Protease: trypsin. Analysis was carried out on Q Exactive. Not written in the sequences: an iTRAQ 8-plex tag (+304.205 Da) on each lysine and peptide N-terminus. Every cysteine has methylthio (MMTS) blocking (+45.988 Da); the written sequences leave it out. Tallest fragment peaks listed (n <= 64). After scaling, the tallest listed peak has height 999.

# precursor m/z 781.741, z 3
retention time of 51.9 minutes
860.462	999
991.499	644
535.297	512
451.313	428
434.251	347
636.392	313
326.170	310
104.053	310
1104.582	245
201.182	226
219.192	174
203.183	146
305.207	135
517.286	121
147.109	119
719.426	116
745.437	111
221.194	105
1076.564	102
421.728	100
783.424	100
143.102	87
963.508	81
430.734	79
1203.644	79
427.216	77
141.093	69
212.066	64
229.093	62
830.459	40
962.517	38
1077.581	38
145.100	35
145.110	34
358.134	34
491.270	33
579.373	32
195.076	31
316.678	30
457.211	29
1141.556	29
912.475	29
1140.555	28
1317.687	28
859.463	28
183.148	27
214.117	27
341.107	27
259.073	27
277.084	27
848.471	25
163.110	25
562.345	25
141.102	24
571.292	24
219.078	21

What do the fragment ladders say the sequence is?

The precursor at m/z 781.741 with charge 3+ has a neutral mass of 2342.201 Da.

From the C-terminus, the y series, with water plus one proton (19.018) as its origin:
y1 451.313: +432.295 = K(+304.21)
y2 579.373: +128.060 = Q
y3 636.392: +57.019 = G
y4 783.424: +147.032 = M(+15.99)
y5 912.475: +129.051 = E
y7 1140.555: +228.080 = possibly M + P, or N + N (order not shown)
Going from the last y ion to the whole peptide (MH+): 1202.65 = residues left unassigned

In the b series, reading runs from the N-terminus and begins at a proton (1.007):
b1 434.251: +433.244 = E with the terminal +304.21
b2 535.297: +101.046 = T
b4 745.437: +210.140 = possibly L/I + P (order not shown)
b5 860.462: +115.025 = D
b6 991.499: +131.037 = M
b7 1104.582: +113.083 = L/I
b8 1203.644: +99.062 = V
b9 1317.687: +114.043 = N

Across the two ladders, b 1317.687 to the complement of y 912.475: 114.05 = N

Putting the steps together: ET{210.140}DMLVNNEM(ox)GQK. This is not a full sequence. Mass does not tell L from I, so L stands for either.

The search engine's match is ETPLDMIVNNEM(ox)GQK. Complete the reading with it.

- PL: calculated 210.137, observed 210.140
Calculated mass 2342.207 Da; observed 2342.201 Da.

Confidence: confident, 99%
Fragment assignments:
860.462 b5
991.499 b6
535.297 b2
451.313 y1
434.251 b1
636.392 y3
326.170 int. PLD
104.053 imm(M)
1104.582 b7
517.286 b2-H2O
719.426 y4-CH4SO
745.437 b4
783.424 y4
963.508 a6
1203.644 b8
427.216 int. TPLD
229.093 int. NN
962.517 y6-CH4SO
358.134 int. NNE
579.373 y2
457.211 int. PLDM
1141.556 y7 isotope
912.475 y5
1140.555 y7
1317.687 b9
214.117 int. VN
259.073 int. EM(ox)-H2O
277.084 int. EM(ox)
848.471 y5-CH4SO
562.345 y2-NH3
571.292 y12+++